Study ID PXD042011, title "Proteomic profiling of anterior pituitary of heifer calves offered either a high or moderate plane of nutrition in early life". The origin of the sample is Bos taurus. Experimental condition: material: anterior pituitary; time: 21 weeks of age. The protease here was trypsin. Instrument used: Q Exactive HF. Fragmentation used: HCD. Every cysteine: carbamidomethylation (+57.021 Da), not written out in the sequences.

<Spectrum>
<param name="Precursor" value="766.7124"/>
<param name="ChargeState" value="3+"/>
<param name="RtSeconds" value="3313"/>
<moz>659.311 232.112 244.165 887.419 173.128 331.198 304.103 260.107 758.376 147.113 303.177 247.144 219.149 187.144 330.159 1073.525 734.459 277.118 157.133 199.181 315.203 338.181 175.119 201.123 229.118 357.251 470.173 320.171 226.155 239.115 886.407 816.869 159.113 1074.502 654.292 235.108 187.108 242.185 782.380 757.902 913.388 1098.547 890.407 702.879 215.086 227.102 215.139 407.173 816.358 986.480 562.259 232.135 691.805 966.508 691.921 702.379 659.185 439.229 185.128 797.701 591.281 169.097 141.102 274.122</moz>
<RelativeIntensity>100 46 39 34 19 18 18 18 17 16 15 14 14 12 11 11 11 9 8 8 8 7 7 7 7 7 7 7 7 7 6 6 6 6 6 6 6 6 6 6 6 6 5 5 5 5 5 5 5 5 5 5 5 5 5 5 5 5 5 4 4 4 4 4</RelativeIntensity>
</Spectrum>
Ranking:
#1 ALKPPCDLAMQSVEVPGSDGAR	very high, 99%
Modified residues: only the fixed ones
Elemental formula: C96H160N28O33S2
Calculated mass: 2297.1144 Da
Mass error: +0.4 ppm
Intensity explained: 36%
Backbone bonds with an ion: 11 of 21
Protein: Long-chain-fatty-acid--CoA ligase (ACSL1, A0AAA9TPD6)
Observed mass: 2297.115 Da
Residues whose order the peaks leave open: A1-L2, K3-D7, L8-A9, M10-Q11, G17-D19, G20-A21
Interpreted peaks: 175.119: y1, 303.177: y3, 562.259: y6, 659.311: y7, 330.159: y7^2+, 758.376: y8, 887.419: y9, 986.480: y10, 1073.525: y11, 185.128: b2, 782.380: b7, 966.508: b9, 439.229: b8-H2O^2+, 157.133: a2, 470.173: internal PPCD, 654.292: internal PPCDLA